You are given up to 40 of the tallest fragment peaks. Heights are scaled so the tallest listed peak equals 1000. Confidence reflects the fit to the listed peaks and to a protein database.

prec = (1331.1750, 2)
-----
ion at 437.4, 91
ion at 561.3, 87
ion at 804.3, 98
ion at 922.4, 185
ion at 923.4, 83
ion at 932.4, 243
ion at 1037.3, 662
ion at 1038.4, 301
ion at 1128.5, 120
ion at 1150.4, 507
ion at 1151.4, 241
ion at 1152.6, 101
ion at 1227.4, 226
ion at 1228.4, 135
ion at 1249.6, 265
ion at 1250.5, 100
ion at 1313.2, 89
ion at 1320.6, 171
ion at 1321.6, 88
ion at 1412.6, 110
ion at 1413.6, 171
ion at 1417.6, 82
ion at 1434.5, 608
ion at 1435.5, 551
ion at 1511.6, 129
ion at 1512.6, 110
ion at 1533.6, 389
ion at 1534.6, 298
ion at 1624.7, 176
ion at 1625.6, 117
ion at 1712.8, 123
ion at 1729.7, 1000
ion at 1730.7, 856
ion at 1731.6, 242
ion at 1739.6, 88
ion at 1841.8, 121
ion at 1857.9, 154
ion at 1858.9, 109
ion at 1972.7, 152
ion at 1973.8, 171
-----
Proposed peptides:
#1 AAAYALQDQPVVNAVIDENEIVYR	99%
Elemental formula: C118H185N31O39
Mass error: -3.4 ppm
Share of listed intensity explained: 91%
Bonds covered: 11 of 23
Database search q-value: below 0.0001
Protein match: Dihydrolipoyllysine-residue succinyltransferase component of 2-oxoglutarate dehydrogenase complex, mitochondrial (BEMITA_LOCUS12529, A0A9P0AL54)
Taxon: Bemisia tabaci
Neutral mass: 2660.335 Da
Labelled peaks:
* 922.4 = y7
* 1037.3 = y8
* 1150.4 = y9
* 1249.6 = y10
* 1320.6 = y11
* 1434.5 = y12
* 1533.6 = y13
* 1729.7 = y15
* 1857.9 = y16
* 1972.7 = y17
* 561.3 = b6
* 804.3 = b8
* 932.4 = b9
* 1128.5 = b11
* 1227.4 = b12
* 1412.6 = b14
* 1511.6 = b15
* 1624.7 = b16
* 1739.6 = b17
* 1417.6 = y12-NH3
* 1712.8 = y15-NH3
* 923.4 = y7 isotope
* 1038.4 = y8 isotope
* 1151.4 = y9 isotope
* 1228.4 = b12 isotope
* 1250.5 = y10 isotope
* 1321.6 = y11 isotope
* 1435.5 = y12 isotope
* 1512.6 = b15 isotope
* 1534.6 = y13 isotope
* 1625.6 = b16 isotope
* 1730.7 = y15 isotope
* 1858.9 = y16 isotope
* 1973.8 = y17 isotope

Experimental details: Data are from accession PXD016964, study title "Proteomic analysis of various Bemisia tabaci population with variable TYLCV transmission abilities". Sample organism: Bemisia tabaci. Experimental condition: material: whole adult insects; medium: cotton seedlings. Protein digestion was performed with trypsin. Acquisition instrument: LTQ Orbitrap Velos. Low-resolution MS/MS; allow 0.5 m/z on fragment masses.